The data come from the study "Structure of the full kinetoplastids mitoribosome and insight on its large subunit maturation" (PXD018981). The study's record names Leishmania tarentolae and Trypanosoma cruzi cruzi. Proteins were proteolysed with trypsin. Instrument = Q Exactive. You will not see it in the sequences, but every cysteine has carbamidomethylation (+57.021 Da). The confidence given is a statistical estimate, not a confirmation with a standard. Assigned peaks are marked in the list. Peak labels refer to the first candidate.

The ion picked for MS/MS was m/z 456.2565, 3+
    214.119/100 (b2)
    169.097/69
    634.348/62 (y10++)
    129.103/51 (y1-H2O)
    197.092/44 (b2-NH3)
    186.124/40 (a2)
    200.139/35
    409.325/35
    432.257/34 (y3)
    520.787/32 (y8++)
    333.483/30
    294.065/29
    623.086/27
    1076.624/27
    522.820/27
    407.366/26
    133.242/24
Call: VNIVTHRDREK 90%
Mods: none
Monoisotopic mass: 1365.7477 Da
Explained intensity: 52%
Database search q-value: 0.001
Species: Leishmania tarentolae